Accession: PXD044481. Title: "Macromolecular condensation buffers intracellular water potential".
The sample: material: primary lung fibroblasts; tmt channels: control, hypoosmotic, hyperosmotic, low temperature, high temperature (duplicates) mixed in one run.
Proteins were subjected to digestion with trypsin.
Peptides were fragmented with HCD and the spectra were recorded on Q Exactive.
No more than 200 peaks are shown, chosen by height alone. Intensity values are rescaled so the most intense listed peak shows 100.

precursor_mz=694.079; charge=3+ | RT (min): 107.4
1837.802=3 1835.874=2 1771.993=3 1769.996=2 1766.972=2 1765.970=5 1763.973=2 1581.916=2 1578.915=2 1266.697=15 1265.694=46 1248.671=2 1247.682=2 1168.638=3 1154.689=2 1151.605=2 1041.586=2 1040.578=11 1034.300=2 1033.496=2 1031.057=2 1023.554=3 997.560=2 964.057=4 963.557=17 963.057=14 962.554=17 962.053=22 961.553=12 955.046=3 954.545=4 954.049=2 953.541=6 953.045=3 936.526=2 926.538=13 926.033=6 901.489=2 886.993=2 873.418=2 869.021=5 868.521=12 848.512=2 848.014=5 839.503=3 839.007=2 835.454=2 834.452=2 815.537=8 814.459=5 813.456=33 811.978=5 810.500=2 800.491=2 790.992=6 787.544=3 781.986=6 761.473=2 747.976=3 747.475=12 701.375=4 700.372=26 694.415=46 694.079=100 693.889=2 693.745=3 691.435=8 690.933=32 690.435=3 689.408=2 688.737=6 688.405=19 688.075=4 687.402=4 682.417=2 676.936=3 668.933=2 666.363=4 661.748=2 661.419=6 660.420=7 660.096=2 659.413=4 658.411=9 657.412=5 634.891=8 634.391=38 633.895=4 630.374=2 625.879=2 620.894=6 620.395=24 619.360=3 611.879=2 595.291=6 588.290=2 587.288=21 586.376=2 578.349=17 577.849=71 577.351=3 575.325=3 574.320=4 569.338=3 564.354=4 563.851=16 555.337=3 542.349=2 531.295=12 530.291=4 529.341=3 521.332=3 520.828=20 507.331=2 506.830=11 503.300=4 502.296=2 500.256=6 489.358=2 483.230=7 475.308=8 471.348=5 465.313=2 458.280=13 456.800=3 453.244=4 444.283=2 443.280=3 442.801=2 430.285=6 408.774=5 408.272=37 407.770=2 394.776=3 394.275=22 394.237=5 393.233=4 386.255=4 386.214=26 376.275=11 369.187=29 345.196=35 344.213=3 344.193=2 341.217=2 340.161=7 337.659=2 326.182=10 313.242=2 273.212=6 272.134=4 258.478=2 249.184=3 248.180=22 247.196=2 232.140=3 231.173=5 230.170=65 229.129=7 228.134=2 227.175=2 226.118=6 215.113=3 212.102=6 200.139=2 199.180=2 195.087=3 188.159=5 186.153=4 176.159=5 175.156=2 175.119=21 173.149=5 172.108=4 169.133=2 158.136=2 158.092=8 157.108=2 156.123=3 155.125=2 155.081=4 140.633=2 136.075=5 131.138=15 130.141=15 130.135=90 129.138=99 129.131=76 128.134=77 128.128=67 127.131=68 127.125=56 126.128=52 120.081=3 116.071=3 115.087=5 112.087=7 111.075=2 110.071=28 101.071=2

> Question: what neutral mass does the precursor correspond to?
Neutral mass = 3 × (m/z − 1.00728) = 2079.215 Da.

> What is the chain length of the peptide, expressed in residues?
The peptide has 15 residues.

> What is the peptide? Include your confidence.
(tmt)-DLK(tmt)PQNILLSNPGGR - 99%

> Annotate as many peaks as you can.
101.071 immonium Q, 112.087 immonium R-NH3, 126.128 tag reporter, 127.125 tag reporter, 127.131 tag reporter, 128.128 tag reporter, 128.134 tag reporter, 129.131 tag reporter, 129.138 tag reporter, 130.135 tag reporter, 130.141 tag reporter, 131.138 tag reporter, 155.081 int(PG), 157.108 y1-H2O, 158.092 y1-NH3, 175.119 y1, 199.180 int(IL-CO), 200.139 int(NI-CO), 212.102 int(NP), 215.113 y2-NH3, 226.118 int(PQ), 227.175 int(IL), 228.134 int(NI), 230.170 whole tag, 231.173 whole tag 13C, 232.140 y2, 272.134 y3-NH3, 340.161 int(PQN), 341.217 int(NIL), 345.196 b1, 369.187 y4-NH3, 386.214 y4, 408.272 b3²⁺, 408.774 b3²⁺ 13C, 430.285 a2, 453.244 int(PQNI), 456.800 b4²⁺, 458.280 b2, 471.348 int(LK(tmt)), 483.230 y5-NH3, 500.256 y5, 520.828 b5²⁺, 521.332 b5²⁺ 13C, 569.338 b6-NH3²⁺, 577.849 b6²⁺, 578.349 b6²⁺ 13C, 587.288 y6, 588.290 y6 13C, 625.879 b7-NH3²⁺, 634.391 b7²⁺, 634.891 b7²⁺ 13C, 682.417 b8-NH3²⁺, 688.075 precursor-H2O³⁺, 688.405 precursor-NH3³⁺, 688.737 precursor-NH3³⁺ 13C, 690.933 b8²⁺, 691.435 b8²⁺ 13C, 694.079 precursor³⁺, 694.415 precursor³⁺ 13C, 700.372 y7, 701.375 y7 13C, 747.475 b9²⁺, 747.976 b9²⁺ 13C, 781.986 b10-H2O²⁺, 787.544 a3, 790.992 b10²⁺, 811.978 y13²⁺, 813.456 y8, 814.459 y8 13C, 815.537 b3, 839.007 b11-H2O²⁺, 839.503 b11-H2O²⁺ 13C, 848.014 b11²⁺, 848.512 b11²⁺ 13C, 868.521 y14²⁺, 869.021 y14²⁺ 13C, 926.538 y9, 1023.554 y10-NH3, 1040.578 y10, 1041.586 y10 13C, 1151.605 y11-NH3, 1154.689 b6, 1168.638 y11, 1247.682 y12-H2O, 1248.671 y12-NH3, 1265.694 y12, 1266.697 y12 13C

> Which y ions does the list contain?
y1, y2, y4, y5, y6, y7, y8, y9, y10, y11, y12, y13 and y14.